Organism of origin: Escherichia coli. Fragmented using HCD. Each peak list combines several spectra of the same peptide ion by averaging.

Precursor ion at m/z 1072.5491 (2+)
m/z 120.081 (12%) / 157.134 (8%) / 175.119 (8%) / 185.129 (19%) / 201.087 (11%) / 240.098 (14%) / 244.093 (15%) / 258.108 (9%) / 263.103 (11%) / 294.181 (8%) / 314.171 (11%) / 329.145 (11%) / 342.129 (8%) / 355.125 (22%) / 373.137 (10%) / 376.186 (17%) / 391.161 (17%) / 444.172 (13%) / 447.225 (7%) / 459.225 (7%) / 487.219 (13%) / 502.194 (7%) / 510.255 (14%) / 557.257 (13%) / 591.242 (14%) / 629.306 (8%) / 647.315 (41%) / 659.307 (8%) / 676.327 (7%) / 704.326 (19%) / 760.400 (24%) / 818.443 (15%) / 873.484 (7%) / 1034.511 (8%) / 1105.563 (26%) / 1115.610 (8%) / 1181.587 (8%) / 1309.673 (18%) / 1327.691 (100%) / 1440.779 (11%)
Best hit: IAEQDFIPDELIIHSEFK (high, 99%)
Modifications: none
Molecular formula: C99H150N22O31
Calculated mass: 2143.0837 Da
Residues whose order the peaks leave open: I1-A2, Q4-D5, P8-D9, E10-L11, S15-E16, F17-K18
Ions assigned: 1327.691 y11 | 647.315 y5 | 760.400 y6 | 355.125 int EQD-18 | 704.326 b6 | 185.129 b2 | 1309.673 y11-18 | 391.161 int QDF | 376.186 int DFI | 244.093 int QD | 240.098 int EQ-18 | 510.255 y4 | 557.257 b5 | 444.172 int AEQD | 120.081 imm. F | 314.171 b3 | 329.145 int AEQ | 201.087 int AE | 263.103 int DF | 1440.779 y12 | 373.137 int EQD | 258.108 int EQ | 294.181 y2 | 1115.610 y9 | 342.129 int PDE | 157.134 a2 | 629.306 y5-18 | 676.327 a6 | 873.484 y7